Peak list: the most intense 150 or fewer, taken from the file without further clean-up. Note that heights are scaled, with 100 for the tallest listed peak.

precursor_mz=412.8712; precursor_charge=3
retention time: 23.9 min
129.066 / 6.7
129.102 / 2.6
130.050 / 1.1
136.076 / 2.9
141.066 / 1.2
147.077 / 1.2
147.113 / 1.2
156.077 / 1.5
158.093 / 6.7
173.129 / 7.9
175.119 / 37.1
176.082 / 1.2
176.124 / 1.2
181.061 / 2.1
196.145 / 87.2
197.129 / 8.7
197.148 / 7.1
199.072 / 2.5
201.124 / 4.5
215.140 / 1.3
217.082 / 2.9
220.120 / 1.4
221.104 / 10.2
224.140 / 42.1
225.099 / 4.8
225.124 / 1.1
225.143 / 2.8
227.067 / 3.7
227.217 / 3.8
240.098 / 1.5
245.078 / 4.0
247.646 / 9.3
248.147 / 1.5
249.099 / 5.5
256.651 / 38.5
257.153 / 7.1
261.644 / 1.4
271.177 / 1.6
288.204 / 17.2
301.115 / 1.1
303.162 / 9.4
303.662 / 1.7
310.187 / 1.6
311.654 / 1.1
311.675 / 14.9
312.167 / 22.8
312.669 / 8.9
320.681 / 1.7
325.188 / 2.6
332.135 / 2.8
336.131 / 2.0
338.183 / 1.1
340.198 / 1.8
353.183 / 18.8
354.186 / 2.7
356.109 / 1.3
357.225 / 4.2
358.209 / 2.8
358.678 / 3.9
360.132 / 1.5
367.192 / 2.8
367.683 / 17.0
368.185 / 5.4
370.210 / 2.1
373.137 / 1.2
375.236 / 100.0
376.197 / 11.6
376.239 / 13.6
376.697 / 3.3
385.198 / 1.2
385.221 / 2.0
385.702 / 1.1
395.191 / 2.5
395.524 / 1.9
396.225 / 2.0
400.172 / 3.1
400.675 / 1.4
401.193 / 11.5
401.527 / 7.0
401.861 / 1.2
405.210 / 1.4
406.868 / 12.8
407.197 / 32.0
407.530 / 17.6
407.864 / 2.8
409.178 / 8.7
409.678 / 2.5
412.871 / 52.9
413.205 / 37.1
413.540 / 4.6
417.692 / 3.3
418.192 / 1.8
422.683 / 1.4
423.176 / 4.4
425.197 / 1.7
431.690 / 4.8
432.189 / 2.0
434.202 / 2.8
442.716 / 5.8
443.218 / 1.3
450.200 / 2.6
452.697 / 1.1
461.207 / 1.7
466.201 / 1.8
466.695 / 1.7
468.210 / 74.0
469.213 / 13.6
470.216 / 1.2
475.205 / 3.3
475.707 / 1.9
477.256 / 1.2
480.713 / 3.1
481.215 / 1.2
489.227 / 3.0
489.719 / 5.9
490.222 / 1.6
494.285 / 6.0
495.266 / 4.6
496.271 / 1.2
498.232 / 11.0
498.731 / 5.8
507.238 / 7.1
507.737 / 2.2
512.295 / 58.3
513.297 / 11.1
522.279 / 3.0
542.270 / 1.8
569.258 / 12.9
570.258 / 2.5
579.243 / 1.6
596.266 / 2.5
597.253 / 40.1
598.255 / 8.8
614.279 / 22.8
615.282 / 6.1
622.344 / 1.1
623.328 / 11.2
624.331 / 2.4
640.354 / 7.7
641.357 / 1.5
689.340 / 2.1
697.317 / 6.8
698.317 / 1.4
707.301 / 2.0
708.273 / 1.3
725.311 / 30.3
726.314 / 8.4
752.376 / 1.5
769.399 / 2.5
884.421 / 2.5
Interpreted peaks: 175.12 = y1; 288.20 = y2; 375.24 = y3; 512.30 = y4; 256.65 = y4++; 640.35 = y5; 320.68 = y5++; 769.40 = y6; 385.20 = y6++; 884.42 = y7; 442.72 = y7++; 498.23 = y8++; 353.18 = b3; 468.21 = b4; 597.25 = b5; 725.31 = b6; 431.69 = b7++; 475.21 = b8++; 158.09 = y1-NH3; 271.18 = y2-NH3; 357.23 = y3-H2O; 358.21 = y3-NH3; 494.29 = y4-H2O; 495.27 = y4-NH3; 247.65 = y4-H2O++; 622.34 = y5-H2O; 623.33 = y5-NH3; 311.68 = y5-H2O++; 312.17 = y5-NH3++; 752.38 = y6-NH3; 376.20 = y6-H2O++; 434.20 = y7-NH3++; 489.23 = y8-H2O++; 489.72 = y8-NH3++; 224.14 = b2-H2O; 225.12 = b2-NH3; 450.20 = b4-H2O; 579.24 = b5-H2O; 707.30 = b6-H2O; 422.68 = b7-H2O++; 423.18 = b7-NH3++; 466.20 = b8-H2O++; 466.70 = b8-NH3++; 325.19 = a3; 569.26 = a5; 697.32 = a6; 406.87 = parent-H2O+++; 407.20 = parent-NH3+++; 412.87 = parent+++; 173.13 = int. SL-CO; 199.07 = int. E(-18.01)D-CO; 201.12 = int. SL; 217.08 = int. DE-CO; 225.10 = int. HS; 227.07 = int. E(-18.01)D; 245.08 = int. DE; 338.18 = int. HSL; 356.11 = int. E(-18.01)DE; 373.14 = int. DEQ; 176.12 = y1 M+1; 225.14 = b2-H2O M+1; 248.15 = y4-H2O++ M+1; 257.15 = y4++ M+1; 312.67 = y5-NH3++ M+1; 354.19 = b3 M+1; 376.24 = y3 M+1; 376.70 = y6-H2O++ M+1; 385.70 = y6++ M+1; 407.53 = parent-NH3+++ M+1; 407.86 = parent-NH3+++ M+2; 413.21 = parent+++ M+1; 413.54 = parent+++ M+2; 432.19 = b7++ M+1; 443.22 = y7++ M+1; 469.21 = b4 M+1; 470.22 = b4 M+2; 475.71 = b8++ M+1; 490.22 = y8-NH3++ M+1; 496.27 = y4-NH3 M+1; 498.73 = y8++ M+1; 513.30 = y4 M+1; 570.26 = a5 M+1; 598.26 = b5 M+1; 624.33 = y5-NH3 M+1; 641.36 = y5 M+1; 698.32 = a6 M+1; 726.31 = b6 M+1
Candidate peptides:
1) QLE(-18.01)DEQHSLR [highly likely, 85%]
Formula: C51H81N17O19; Calculated mass: 1235.5895 Da; Error: +1.9 ppm; Backbone bonds with an ion: 8 of 9; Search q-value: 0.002; Protein: Myosin-9 isoform X1 (myh9b, A0AC58J082); Organism: Danio rerio; Observed mass: 1235.592 Da; Residues whose order the peaks leave open: Q1-L2

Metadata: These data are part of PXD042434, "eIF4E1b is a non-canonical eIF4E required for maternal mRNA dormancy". The sample originates from Danio rerio. The study asks how the germline-specific cap-binding protein eIF4E1b stores and represses maternal mRNAs in zebrafish. Interaction partners were identified by anti-GFP immunoprecipitation with mass spectrometry from oocytes and embryos expressing GFP-tagged eIF4E1b or eIF4E1c, with wild-type lysates as bead controls. TMT proteomics of embryo stages and proteomics of mutant gonads were also performed. Digest: trypsin. Fragmented using HCD.